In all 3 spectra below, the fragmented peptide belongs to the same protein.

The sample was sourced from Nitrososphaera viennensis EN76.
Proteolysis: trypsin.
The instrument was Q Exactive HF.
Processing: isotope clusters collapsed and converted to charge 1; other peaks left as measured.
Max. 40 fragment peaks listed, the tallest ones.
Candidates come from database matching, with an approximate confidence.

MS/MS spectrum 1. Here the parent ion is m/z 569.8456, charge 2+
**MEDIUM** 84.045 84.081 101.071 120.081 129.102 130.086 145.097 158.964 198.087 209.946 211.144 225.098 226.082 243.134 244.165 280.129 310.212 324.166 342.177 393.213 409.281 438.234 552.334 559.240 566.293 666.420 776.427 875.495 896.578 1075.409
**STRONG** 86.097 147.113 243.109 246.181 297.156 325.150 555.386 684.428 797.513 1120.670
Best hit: QNVLEPLVVK, high, 99%
Peak assignments: E-H2O immonium at 84.05, K-NH3 immonium at 84.08, L/I immonium at 86.10, a1 at 101.07, y1-H2O at 129.10, y1-NH3 at 130.09, y1 at 147.11, int(PL) at 211.14, b2-H2O at 225.10, b2-NH3 at 226.08, b2 at 243.11, int(LE) at 243.13, y2 at 246.18, int(PLV) at 310.21, b3-H2O at 324.17, b3-NH3 at 325.15, b3 at 342.18, int(PLVV) at 409.28, b4-NH3 at 438.23, y5 at 555.39, b5-H2O at 566.29, y6-H2O at 666.42, y6 at 684.43, b7-H2O at 776.43, y7 at 797.51, b8-H2O at 875.50, y8 at 896.58

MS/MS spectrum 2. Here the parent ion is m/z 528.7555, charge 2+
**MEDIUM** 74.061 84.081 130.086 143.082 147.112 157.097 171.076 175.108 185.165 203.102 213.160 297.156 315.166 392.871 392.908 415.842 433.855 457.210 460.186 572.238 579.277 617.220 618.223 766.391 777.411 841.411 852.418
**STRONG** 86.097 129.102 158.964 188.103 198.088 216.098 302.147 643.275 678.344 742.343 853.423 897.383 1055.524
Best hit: NTVVADM[Oxidation]YK, high, 99%
Peak assignments: T immonium at 74.06, K-NH3 immonium at 84.08, y1-H2O at 129.10, y1-NH3 at 130.09, y1 at 147.11, a2 at 188.10, b2-H2O at 198.09, b2 at 216.10, b3-H2O at 297.16, b3 at 315.17, y3 at 457.21, y4 at 572.24, y5-CH4SO at 579.28, y5 at 643.28, y6-CH4SO at 678.34, y6 at 742.34, y7-CH4SO at 777.41, y7 at 841.41

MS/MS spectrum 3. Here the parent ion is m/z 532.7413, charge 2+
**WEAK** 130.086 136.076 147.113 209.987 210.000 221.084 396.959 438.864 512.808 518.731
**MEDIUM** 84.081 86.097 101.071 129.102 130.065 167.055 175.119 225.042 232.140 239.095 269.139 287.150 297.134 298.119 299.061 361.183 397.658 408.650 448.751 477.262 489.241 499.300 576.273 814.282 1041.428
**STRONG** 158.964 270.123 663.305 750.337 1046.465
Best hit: QWSSSQEGR, high, 99%
Peak assignments: a1 at 101.07, y1 at 175.12, y2 at 232.14, a2 at 287.15, b2-H2O at 297.13, b2-NH3 at 298.12, y3 at 361.18, y4 at 489.24, y5 at 576.27, y6 at 663.31, y7 at 750.34

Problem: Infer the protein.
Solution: Archaeal thermosome (ths5, A0A060HJE7).

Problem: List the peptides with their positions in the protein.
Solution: QWSSSQEGR (429-437), NTVVADMYK (488-496), QNVLEPLVVK (497-506).

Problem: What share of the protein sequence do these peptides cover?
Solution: 5% of the sequence (28 out of 557 residues).